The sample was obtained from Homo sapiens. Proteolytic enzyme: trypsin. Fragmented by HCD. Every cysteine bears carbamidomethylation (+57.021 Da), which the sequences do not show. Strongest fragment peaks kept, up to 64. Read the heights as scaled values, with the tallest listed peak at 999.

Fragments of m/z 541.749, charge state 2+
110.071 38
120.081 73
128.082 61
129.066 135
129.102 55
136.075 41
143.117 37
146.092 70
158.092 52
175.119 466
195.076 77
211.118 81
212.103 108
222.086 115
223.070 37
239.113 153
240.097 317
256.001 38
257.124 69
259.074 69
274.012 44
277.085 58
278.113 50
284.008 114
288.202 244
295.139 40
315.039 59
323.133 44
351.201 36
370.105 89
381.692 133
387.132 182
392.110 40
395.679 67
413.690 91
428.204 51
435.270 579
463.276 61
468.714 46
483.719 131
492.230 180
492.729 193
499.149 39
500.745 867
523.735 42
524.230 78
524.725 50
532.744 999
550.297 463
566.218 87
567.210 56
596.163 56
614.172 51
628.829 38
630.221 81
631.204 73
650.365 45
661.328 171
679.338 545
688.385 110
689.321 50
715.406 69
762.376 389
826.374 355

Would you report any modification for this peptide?
Yes. Reportable: oxidation on M3.

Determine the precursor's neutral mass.
M = (m/z − 1.00728) × 2 = 1081.483 Da.

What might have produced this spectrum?
QQM[+15.9949]EDFLR
Posterior probability: 99%

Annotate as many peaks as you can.
175.119  y1
288.202  y2
435.270  y3
550.297  y4
679.338  y5
826.374  y6
413.690  y6++
257.124  b2
158.092  y1-NH3
661.328  y5-H2O
762.376  y6-CH4SO
381.692  y6-CH4SO++
468.714  y7-H2O++
239.113  b2-H2O
240.097  b2-NH3
387.132  b3-NH3
630.221  b5-H2O
631.204  b5-NH3
532.744  precursor-H2O++
259.074  int. M[+15.9949]E-H2O
277.085  int. M[+15.9949]E
392.110  int. M[+15.9949]ED
120.081  imm F

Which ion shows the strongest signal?
The signal at m/z 532.744 corresponds to precursor-H2O++, namely the whole peptide after loss of water.

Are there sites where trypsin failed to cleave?
It has none.

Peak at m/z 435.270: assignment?
m/z 435.270 is due to y3, that is, the last 3 residues (FLR), charge 1+.